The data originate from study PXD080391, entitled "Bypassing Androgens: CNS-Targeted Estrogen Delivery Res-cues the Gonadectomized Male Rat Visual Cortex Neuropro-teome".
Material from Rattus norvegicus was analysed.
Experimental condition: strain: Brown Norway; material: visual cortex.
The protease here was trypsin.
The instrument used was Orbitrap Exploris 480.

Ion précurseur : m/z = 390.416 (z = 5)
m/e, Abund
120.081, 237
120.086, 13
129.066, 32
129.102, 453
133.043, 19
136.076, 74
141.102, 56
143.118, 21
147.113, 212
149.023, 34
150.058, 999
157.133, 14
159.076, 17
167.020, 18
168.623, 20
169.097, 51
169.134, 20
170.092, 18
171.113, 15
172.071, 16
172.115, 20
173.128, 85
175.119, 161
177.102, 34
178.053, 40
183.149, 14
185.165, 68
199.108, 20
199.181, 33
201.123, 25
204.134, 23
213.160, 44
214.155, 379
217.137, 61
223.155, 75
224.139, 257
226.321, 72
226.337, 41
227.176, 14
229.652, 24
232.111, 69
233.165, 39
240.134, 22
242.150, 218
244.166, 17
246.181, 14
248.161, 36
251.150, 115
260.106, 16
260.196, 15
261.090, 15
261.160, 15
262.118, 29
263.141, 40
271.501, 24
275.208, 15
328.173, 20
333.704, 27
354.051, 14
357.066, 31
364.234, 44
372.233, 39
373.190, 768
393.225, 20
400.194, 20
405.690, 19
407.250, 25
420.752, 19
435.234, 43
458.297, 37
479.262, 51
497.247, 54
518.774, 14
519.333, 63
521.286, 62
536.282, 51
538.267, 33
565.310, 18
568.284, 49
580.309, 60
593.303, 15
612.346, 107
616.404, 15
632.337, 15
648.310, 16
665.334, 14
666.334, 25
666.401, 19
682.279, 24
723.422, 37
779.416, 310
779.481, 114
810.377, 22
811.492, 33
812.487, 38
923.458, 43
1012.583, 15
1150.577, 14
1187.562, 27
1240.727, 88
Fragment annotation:
m/z 147.11: y1+ +K
m/z 248.16: y2+ +T
m/z 458.30: y4+ +PL
m/z 229.65: y4++
m/z 812.49: y7+ +PEK
m/z 271.50: y7+++
m/z 1240.73: y11+
m/z 251.15: b2+ +HL
m/z 364.23: b3+ +L
m/z 479.26: b4+ +D
m/z 240.13: b4++
m/z 593.30: b5+ +N
m/z 129.10: y1-H2O+
m/z 223.16: a2+
m/z 565.31: a5+
Hits:
#1 HLLDNDGKDKPEKPLTK, 90%
Modifications: none | Molecular formula: C85H142N24O28 | Calculated monoisotopic mass: 1947.0425 Da | Share of listed intensity explained: 18% | Cleavages seen: 9 of 16 | Source protein: Calpastatin (Cast, P27321) | Position in protein: 625-641 | Species: Rattus norvegicus | Measured neutral mass: 1947.044 Da